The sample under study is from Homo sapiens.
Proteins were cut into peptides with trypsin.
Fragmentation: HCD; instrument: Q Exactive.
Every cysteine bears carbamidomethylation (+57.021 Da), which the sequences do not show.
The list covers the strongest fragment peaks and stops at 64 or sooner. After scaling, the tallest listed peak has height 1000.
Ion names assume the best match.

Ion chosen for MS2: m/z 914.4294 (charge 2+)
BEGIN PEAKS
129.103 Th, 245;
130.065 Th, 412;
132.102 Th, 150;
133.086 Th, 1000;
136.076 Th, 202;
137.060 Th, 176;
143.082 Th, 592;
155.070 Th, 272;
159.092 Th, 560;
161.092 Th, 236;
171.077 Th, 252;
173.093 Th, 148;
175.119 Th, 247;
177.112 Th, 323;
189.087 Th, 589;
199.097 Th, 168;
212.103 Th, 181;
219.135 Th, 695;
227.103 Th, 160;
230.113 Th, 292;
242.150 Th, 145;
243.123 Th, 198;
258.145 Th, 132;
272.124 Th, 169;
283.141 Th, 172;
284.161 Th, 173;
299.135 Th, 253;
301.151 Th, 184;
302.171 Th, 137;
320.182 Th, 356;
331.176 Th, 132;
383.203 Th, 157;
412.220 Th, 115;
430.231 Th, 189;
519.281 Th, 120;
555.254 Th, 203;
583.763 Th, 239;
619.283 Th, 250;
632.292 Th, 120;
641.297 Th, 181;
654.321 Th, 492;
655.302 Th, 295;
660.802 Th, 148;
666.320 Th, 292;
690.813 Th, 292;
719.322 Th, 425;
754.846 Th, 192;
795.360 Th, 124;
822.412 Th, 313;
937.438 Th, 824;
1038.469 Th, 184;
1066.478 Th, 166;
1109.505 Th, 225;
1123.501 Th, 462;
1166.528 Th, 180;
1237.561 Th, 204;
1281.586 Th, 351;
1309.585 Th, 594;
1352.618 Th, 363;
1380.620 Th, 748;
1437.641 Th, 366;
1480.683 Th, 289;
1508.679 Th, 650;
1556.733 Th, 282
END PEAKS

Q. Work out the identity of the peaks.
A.
ion	m/z
y1 +L	132.102
y2 +S	219.135
y3 +T	320.182
y6 +AGA	519.281
y15	1556.733
b2 +AA	143.082
b3 +E	272.124
b6 +PER	654.321
b8 +PA	822.412
b9 +D	937.438
b10 +E	1066.478
b11 +G	1123.501
b12 +W	1309.585
b13 +A	1380.620
b13²⁺	690.813
b14 +G	1437.641
b14²⁺	719.322
b15 +A	1508.679
b15²⁺	754.846
y3-H2O	302.171
y5-H2O	430.231
a12	1281.586
a13	1352.618
a15	1480.683
int(TS-CO)	161.092
int(TS-H2O)	171.077
int(AT)	173.093
int(TS)	189.087
int(GAT-H2O)	212.103
int(EP)	227.103
int(GAT)	230.113
int(AGAT)	301.151
int(PER)	383.203
int(PERPAD)	666.320
Imm-W	159.092

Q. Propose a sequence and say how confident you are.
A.
  AAEPERPADEGWAGATSL: very high

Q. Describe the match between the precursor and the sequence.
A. Compared with the calculated m/z (914.4290), the error amounts to +0.4 ppm.

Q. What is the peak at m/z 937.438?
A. That's b9 at m/z 937.438, in other words the first 9 residues (AAEPERPAD), charge 1+.